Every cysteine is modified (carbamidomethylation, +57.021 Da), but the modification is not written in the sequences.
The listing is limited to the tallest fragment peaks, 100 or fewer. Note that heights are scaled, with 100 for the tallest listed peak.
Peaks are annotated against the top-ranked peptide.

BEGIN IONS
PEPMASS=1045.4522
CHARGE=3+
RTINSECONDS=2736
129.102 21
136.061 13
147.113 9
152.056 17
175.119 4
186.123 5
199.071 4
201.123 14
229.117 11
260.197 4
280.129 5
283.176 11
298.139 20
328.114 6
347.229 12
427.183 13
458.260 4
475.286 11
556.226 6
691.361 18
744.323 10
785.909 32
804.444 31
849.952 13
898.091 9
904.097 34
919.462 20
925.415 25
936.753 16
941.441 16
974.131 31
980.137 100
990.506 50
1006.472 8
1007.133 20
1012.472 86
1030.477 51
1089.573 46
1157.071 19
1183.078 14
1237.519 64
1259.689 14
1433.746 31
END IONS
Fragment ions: 147.113 = y(1)+ +K, 260.197 = y(2)+ +L, 347.229 = y(3)+ +S, 475.286 = y(4)+ +Q, 691.361 = y(6)+ +SE, 804.444 = y(7)+ +L, 919.462 = y(8)+ +D, 990.506 = y(9)+ +A, 1089.573 = y(10)+ +V, 1259.689 = y(12)+ +GI, 1433.746 = y(14)+ +SS, 785.909 = y(15)++ +H, 849.952 = y(16)++ +K, 229.117 = b(2)+ +VE, 129.102 = y(1)-H2O+, 458.260 = y(4)-NH3+, 298.139 = b(3)-H3PO4+, 427.183 = b(4)-H3PO4+, 556.226 = b(5)-H3PO4+, 201.123 = a(2)+
Proposed sequence: VES(ph)EES(ph)GDEEGKKHSSGIVADLSEQSLK
Chance of being right: 98%
Close rivals: -
Mods: phosphorylation on S3 and phosphorylation on S6
Monoisotopic mass: 3133.3377 Da
Precursor mass error: -0.9 ppm
Matched intensity: 40%
From protein: Protein phosphatase 1 regulatory subunit 7 (PPP1R7, Q15435)
Position in protein: 22-49

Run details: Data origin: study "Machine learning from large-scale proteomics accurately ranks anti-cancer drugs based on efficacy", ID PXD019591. Organism of origin: Homo sapiens. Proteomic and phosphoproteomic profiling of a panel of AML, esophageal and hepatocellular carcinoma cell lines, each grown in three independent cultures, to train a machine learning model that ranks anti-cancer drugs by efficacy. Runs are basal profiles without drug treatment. Experimental condition: material: cancer cell line. The protease used was trypsin. Measurements were performed with Q Exactive Plus as the instrument.